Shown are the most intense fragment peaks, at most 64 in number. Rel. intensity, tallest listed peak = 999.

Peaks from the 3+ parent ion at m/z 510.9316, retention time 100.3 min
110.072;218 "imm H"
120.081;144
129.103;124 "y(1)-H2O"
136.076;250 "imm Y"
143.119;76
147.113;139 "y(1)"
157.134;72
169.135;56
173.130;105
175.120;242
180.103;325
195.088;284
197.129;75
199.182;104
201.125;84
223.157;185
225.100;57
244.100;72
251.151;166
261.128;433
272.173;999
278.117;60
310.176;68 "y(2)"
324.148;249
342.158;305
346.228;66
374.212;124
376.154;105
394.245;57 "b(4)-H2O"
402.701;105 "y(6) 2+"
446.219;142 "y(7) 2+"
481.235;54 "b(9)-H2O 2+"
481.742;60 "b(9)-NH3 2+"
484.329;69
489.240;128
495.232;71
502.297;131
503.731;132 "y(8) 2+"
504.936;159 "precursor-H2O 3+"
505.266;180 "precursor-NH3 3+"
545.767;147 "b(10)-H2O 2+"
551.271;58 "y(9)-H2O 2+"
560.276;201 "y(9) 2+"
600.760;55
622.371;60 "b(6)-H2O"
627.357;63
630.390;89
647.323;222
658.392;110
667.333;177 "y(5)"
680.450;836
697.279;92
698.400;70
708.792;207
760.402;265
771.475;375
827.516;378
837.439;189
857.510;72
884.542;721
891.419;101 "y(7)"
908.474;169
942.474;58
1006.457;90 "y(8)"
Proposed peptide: QGLILDSHDELYK - almost certain, 99%
Mods: none | Chemical formula: C68H107N17O23 | Theoretical neutral mass: 1529.7726 Da | Mass error: +0.3 ppm | Protein match: Dynein heavy chain, cytoplasmic (dhc-1, Q19020)

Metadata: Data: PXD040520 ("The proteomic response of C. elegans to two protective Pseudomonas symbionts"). Material from Caenorhabditis elegans was analysed. The sample: material: whole body; genotype: wild type; treatment: Pseudomonas lurida MYb11; time: 12 h post L4 (young adult); medium: peptone-free medium plates. Digest: trypsin. Mass spectrometer: Orbitrap Fusion Lumos. Fragmentation method: HCD.